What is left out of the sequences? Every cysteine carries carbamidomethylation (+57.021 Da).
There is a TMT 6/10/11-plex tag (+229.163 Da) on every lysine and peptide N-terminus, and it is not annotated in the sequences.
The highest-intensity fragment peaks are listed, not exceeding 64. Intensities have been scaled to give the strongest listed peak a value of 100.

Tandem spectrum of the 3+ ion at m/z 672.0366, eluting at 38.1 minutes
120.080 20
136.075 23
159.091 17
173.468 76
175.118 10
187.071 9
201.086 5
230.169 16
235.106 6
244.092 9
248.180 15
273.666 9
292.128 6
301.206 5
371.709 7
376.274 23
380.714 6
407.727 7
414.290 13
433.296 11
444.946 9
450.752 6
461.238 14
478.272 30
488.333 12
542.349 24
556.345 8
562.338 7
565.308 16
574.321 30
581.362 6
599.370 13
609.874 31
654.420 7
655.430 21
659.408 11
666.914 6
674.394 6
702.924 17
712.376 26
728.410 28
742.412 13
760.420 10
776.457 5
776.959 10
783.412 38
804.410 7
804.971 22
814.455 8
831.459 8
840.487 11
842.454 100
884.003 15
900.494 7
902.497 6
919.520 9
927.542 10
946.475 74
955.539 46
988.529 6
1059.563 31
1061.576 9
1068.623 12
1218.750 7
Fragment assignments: y1 +R = 175.118; y4 +GFV = 478.272; y5 +S = 565.308; y6 +F = 712.376; y7 +A = 783.412; y8 +Y = 946.475; y9 +I = 1059.563; b1 +A = 301.206; b2 +I = 414.290; b3 +Q = 542.349; b4 +G = 599.370; b5 +E = 728.410; b6 +N = 842.454; b7 +I = 955.539; b8 +I = 1068.623; b4-H2O = 581.362; a6 = 814.455; a7 = 927.542; int. GE = 187.071; int. YA = 235.106; int. EN = 244.092; int. FSG = 292.128; imm F = 120.080; imm Y = 136.075; cleaved tag = 230.169
Possible sequences:
- AIQGENIIYAFSGFVR [0.99]
Elemental formula: C91[13C]4H145N22[15N]O25
Share of listed intensity explained: 53%
Bonds covered: 13 of 15
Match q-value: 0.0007

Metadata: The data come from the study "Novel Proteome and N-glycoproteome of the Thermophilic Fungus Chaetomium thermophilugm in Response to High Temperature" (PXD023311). Taxonomy: Thermochaetoides thermophila. Conditions of this sample: strain: CGMCC 3.17990; material: mycelium; medium: CCM medium; time: 3 days growth; temperature: 30, 50 and 55 °C mixed in one TMT set; fraction: 10. The peptides result from digestion with trypsin. Mass spectrometer: Q Exactive Plus. Fragmentation method: HCD.